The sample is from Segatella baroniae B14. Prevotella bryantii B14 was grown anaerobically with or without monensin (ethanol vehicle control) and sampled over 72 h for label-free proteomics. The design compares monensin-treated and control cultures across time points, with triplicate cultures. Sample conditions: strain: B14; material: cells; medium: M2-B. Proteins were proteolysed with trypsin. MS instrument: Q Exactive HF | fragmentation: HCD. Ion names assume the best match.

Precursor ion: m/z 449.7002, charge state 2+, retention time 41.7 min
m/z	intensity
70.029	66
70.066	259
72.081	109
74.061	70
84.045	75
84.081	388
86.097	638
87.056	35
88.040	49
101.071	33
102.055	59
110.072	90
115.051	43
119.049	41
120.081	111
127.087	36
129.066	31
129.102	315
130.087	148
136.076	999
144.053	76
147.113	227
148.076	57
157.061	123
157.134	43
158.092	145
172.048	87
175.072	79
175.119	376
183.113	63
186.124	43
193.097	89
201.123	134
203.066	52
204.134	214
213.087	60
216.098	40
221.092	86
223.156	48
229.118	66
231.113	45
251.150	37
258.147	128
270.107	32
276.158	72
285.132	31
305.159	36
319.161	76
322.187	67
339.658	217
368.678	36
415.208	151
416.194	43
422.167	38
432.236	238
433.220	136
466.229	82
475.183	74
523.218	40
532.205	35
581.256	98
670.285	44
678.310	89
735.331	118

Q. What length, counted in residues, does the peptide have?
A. It has 7 residues.

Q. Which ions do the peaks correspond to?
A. 147.113 -> y1+; 422.167 -> y3+; 523.218 -> y4+; 670.285 -> y5+; 229.118 -> b2+; 129.102 -> y1-H2O+; 130.087 -> y1-NH3+; 201.123 -> a2+; 74.061 -> T immonium; 84.081 -> K-NH3 immonium; 86.097 -> L/I immonium; 88.040 -> D immonium; 120.081 -> F immonium

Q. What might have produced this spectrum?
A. LDFTC[+57.0215]DK
Est. probability: 98%
Runners-up: n/a

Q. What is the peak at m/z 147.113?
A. It is y1+ at m/z 147.113: the last residue (K), charge 1+.

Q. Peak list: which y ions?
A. y1, y3, y4 and y5.

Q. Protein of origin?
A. Beta-hexosaminidase bacterial type N-terminal domain-containing protein (PBR_1224, D8DV24), residues 784 to 790.

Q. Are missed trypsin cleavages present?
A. It has none.